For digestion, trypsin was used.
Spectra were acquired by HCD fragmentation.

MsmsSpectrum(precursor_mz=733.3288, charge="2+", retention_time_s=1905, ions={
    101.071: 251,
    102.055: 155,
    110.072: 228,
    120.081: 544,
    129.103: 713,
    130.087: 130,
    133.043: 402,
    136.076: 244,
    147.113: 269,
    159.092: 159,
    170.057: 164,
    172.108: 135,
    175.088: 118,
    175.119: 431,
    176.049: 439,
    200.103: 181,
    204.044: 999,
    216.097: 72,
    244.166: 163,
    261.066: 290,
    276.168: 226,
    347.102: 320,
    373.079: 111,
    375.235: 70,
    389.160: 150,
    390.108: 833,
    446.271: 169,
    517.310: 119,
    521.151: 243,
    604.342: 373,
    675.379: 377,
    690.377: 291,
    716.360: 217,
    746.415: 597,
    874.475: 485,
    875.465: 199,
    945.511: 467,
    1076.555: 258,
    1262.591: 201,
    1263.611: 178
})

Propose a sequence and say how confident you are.
[+43.0058]-C[+57.0215]GEMAQAASAAVTR - 99%

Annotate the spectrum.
{"101.071": "imm. Q", "102.055": "imm. E", "133.043": "imm. C(cam)", "172.108": "int. AQ-CO", "175.119": "y(1)", "176.049": "a(1)", "200.103": "int. AQ", "204.044": "b(1)", "261.066": "b(2)", "276.168": "y(2)", "375.235": "y(3)", "390.108": "b(3)", "446.271": "y(4)", "517.310": "y(5)", "521.151": "b(4)", "604.342": "y(6)", "675.379": "y(7)", "746.415": "y(8)", "874.475": "y(9)", "945.511": "y(10)", "1076.555": "y(11)"}

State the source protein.
Valine--tRNA ligase (VARS1, P26640), residues 682 to 695.

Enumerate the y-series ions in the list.
y1, y2, y3, y4, y5, y6, y7, y8, y9, y10 and y11.

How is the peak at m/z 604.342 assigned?
Peak at m/z 604.342, assigned y(6): the last 6 residues (SAAVTR), charge 1+.

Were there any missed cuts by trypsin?
None.